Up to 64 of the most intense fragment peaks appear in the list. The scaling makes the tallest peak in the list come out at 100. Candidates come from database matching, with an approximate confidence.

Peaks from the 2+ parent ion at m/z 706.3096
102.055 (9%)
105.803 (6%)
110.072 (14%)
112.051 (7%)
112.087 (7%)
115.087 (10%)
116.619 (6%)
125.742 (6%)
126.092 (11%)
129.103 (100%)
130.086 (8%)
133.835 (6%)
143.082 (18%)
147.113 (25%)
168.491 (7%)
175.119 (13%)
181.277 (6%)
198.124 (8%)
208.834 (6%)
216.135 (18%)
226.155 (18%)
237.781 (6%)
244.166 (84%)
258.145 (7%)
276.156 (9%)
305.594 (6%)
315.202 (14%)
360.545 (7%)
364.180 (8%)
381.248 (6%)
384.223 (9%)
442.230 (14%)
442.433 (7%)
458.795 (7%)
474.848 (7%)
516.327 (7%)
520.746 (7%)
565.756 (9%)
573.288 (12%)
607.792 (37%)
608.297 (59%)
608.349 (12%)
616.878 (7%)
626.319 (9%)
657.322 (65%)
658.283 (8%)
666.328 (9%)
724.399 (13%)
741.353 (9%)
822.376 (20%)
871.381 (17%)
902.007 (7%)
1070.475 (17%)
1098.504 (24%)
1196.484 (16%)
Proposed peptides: unassigned
Observed mass: 1410.605 Da

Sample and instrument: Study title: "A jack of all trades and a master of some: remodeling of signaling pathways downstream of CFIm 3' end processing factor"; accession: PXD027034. Organism(s): Homo sapiens. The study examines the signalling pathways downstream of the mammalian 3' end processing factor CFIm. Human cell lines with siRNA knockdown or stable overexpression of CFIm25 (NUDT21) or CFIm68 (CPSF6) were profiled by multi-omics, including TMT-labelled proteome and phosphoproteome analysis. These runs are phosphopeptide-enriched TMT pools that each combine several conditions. Note that the instrument was Q Exactive HF.